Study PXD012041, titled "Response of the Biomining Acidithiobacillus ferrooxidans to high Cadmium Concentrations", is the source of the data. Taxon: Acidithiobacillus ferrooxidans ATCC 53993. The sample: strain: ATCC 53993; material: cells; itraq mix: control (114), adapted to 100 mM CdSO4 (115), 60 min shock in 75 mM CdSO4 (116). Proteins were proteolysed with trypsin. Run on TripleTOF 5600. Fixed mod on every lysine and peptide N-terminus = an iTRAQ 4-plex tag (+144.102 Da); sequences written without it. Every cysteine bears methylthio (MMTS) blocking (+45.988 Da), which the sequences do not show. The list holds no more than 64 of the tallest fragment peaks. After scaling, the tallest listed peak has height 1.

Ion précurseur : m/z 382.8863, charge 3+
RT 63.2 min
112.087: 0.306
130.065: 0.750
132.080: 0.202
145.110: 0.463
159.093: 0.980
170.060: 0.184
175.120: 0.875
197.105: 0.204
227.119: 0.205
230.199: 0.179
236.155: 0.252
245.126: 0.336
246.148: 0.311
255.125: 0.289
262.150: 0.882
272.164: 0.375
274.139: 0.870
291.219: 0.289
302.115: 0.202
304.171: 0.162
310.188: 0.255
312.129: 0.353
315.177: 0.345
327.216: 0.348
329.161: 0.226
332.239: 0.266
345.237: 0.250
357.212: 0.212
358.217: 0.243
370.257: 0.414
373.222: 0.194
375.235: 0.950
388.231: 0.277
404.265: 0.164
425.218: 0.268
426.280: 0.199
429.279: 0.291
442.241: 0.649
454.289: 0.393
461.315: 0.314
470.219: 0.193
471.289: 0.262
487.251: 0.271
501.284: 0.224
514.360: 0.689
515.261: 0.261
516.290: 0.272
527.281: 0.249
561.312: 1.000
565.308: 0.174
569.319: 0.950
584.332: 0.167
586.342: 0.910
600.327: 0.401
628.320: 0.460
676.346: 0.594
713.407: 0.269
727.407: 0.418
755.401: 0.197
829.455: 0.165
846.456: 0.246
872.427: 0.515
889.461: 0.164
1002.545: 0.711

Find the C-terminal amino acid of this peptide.
Arginine, written R.

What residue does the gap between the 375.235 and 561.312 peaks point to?
A residue mass of 186.079, that of tryptophan (W), matches the observed gap of 186.077.

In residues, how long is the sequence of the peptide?
The peptide has 8 residues.

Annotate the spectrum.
{"175.120": "y1 +R", "262.150": "y2 +S", "375.235": "y3 +L", "561.312": "y4 +W", "676.346": "y5 +D", "889.461": "y7 +GR", "586.342": "b4", "245.126": "y2-17", "872.427": "y7-17", "454.289": "b3-17", "569.319": "b4-17", "755.401": "b5-17", "230.199": "a1", "112.087": "immonium R-17", "159.093": "immonium W", "145.110": "tag ion"}

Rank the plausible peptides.
LGRDWLSR - very high, 99%